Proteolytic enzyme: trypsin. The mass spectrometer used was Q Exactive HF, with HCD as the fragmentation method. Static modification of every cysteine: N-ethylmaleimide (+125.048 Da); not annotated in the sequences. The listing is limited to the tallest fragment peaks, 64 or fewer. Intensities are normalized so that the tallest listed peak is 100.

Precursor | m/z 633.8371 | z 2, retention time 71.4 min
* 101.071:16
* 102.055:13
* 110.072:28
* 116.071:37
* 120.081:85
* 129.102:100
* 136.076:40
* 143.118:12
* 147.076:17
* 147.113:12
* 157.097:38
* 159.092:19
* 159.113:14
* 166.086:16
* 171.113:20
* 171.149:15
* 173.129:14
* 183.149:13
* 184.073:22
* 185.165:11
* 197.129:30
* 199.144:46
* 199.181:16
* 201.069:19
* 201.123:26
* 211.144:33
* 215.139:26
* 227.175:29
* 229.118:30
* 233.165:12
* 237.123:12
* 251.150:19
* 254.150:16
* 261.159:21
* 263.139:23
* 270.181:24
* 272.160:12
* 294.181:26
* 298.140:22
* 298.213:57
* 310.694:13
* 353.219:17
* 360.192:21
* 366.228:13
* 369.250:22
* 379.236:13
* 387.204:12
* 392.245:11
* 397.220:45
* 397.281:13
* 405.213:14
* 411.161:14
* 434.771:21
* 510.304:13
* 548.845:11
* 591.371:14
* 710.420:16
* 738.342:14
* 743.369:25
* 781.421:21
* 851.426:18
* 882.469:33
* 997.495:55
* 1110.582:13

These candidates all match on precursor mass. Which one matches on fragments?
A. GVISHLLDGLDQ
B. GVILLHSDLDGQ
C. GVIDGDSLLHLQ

Option C: GVIDGDSLLHLQ. Matching the b and y ions to the spectrum gives 5 for A, 5 for B and 9 for C.

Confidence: 99%
Assigned peaks: a2 129.102; y9 997.495; y3 397.220; b2 157.097; y8 882.469; immonium H 110.072; b3 270.181; y1 147.076; immonium Q 101.071; y6 710.420; y4 510.304; y10 1110.582